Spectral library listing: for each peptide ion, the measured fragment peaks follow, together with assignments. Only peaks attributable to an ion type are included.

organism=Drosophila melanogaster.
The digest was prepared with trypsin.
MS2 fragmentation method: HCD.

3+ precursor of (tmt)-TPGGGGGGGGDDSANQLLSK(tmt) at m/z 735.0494
mz[463.309]=10000 "y2"
mz[576.393]=9121 "y3"
mz[230.171]=5591 "intact tag"
mz[331.219]=4485 "b1"
mz[376.277]=3989 "y1"
mz[689.477]=3330 "y4"
mz[770.401]=2583 "b8"
mz[713.379]=2422 "b7"
mz[827.423]=2051 "b9"
mz[1114.498]=2013 "b12"
mz[999.471]=1781 "b11"
mz[656.357]=1768 "b6"
mz[599.336]=1646 "b5"
mz[884.444]=1340 "b10"
mz[243.109]=1334 "int. NQ"
mz[542.315]=1019 "b4"
mz[1201.530]=972 "b13"
mz[303.223]=966 "a1"
mz[485.293]=789 "b3"
mz[230.078]=682 "int. GGD"
mz[800.509]=679 "y5-NH3"
mz[115.050]=659 "int. GG"
mz[203.067]=638 "int. DS"
mz[817.536]=638 "y5"
mz[159.077]=551 "int. SA"
mz[287.099]=535 "int. GGGD"
mz[186.088]=508 "int. AN"
mz[628.363]=505 "a6"
mz[1272.567]=490 "b14"
mz[931.579]=452 "y6"
mz[1387.612]=424 "b15 iso1"
mz[356.194]=417 "int. NQL"
mz[1183.519]=414 "b13-H2O"
mz[1386.612]=413 "b15"
mz[345.105]=404 "int. GGDD"
Confidence: 99%

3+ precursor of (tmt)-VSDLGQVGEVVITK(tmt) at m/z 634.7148
mz[829.464]=10000 "b6"
mz[477.325]=8867 "y2"
mz[590.409]=7197 "y3"
mz[531.299]=5317 "b3"
mz[376.277]=5132 "y1"
mz[644.384]=4944 "b4"
mz[689.478]=3989 "y4"
mz[230.170]=3674 "intact tag"
mz[701.405]=3276 "b5"
mz[1115.600]=2690 "b9 iso1"
mz[1114.599]=2590 "b9"
mz[187.072]=2556 "int. GE"
mz[286.140]=2312 "int. DLG"
mz[186.088]=1858 "int. GQ"
mz[801.469]=1715 "a6"
mz[928.532]=1322 "b7"
mz[985.554]=1033 "b8"
mz[788.546]=822 "y5"
mz[171.150]=799 "int. VV-CO"
mz[157.097]=783 "int. VG"
mz[185.165]=773 "int. VI-CO"
mz[329.239]=713 "b1"
mz[1087.606]=638 "a9 iso1"
mz[975.617]=570 "y7 iso1"
mz[974.612]=493 "y7"
mz[968.523]=491 "b8-NH3"
mz[229.119]=477 "int. DL"
mz[1086.603]=476 "a9"
mz[201.124]=467 "int. DL-CO"
mz[159.077]=438 "int. GE-CO"
mz[1214.669]=418 "b10 iso1"
mz[199.145]=405 "int. VV"
mz[213.160]=370 "int. VI"
mz[572.398]=360 "y3-H2O"
mz[459.314]=358 "y2-H2O"
mz[416.272]=330 "b2"
mz[811.453]=315 "b6-H2O"
mz[1213.664]=294 "b10"
mz[301.244]=286 "a1"
Confidence: 99%

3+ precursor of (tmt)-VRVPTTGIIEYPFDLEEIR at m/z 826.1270
mz[230.171]=10000 "intact tag"
mz[136.076]=9985 "immonium Y"
mz[175.119]=6904 "y1"
mz[120.081]=6548 "immonium F"
mz[1018.522]=5381 "y8"
mz[648.400]=2793 "b10(2+)"
mz[527.336]=2751 "b8(2+)"
mz[583.878]=2629 "b9(2+)"
mz[659.375]=2578 "y5"
mz[470.794]=2568 "b7(2+)"
mz[329.239]=2524 "b1"
mz[301.245]=2252 "a1"
mz[1025.669]=2200 "a8"
mz[360.156]=2140 "int. PFD"
mz[1181.585]=2102 "y9"
mz[243.134]=1821 "int. IE"
mz[1310.627]=1805 "y10"
mz[1053.663]=1699 "b8"
mz[288.204]=1650 "y2"
mz[201.124]=1643 "int. DL-CO"
mz[940.580]=1453 "b7"
mz[197.129]=1445 "int. VP"
mz[921.471]=1268 "y7"
mz[158.093]=1245 "y1-NH3"
mz[229.119]=1183 "int. DL"
mz[215.139]=1130 "int. IE-CO"
mz[1267.795]=1122 "a10"
mz[774.401]=1066 "y6"
mz[169.134]=1038 "int. VP-CO"
mz[1295.790]=1031 "b10"
mz[112.087]=1030 "immonium R-NH3"
mz[417.247]=948 "y3"
Confidence: 98%